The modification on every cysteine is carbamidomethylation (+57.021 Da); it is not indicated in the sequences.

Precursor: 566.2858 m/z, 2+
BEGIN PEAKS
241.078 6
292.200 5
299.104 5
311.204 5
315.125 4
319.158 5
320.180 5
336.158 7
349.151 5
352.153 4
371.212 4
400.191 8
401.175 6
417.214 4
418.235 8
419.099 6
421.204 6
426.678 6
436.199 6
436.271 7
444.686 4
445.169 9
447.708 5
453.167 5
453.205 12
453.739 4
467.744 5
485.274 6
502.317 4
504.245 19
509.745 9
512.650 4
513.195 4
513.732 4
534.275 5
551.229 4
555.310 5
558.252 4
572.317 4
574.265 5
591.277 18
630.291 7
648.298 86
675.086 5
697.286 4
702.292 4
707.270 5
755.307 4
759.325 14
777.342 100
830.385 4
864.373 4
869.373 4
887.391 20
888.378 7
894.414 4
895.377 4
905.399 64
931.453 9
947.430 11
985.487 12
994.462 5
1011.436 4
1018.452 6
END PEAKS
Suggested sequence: LLQEGSSNQR (confidence 0.99)
PTMs: none; Formula: C45H78N16O18; Precursor mass error: -9.7 ppm; Intensity explained: 59%; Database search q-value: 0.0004; From protein: Eukaryotic translation initiation factor 4 gamma 1 (EIF4G1, F1MX04); Position in protein: 1457-1466; Precursor neutral mass: 1130.557 Da; Order taken from the database: N8-R10
Marked peaks: 315.125 -> internal-QEG, 400.191 -> y3-17, 417.214 -> y3, 444.686 -> y8-17^2, 453.205 -> y8^2, 504.245 -> y4, 509.745 -> y9^2, 591.277 -> y5, 630.291 -> y6-18, 648.298 -> y6, 759.325 -> y7-18, 777.342 -> y7, 887.391 -> y8-18, 888.378 -> y8-17, 905.399 -> y8

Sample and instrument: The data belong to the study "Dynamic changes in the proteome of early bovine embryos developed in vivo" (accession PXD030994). The material is from Bos taurus. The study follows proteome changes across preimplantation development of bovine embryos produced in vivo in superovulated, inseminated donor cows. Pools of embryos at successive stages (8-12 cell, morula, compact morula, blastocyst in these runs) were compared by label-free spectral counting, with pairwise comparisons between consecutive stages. The sample: strain: Holstein (donor dams); material: pooled embryos; setting: developed in vivo; time: blastocyst. enzyme=trypsin. Spectra from timsTOF Pro.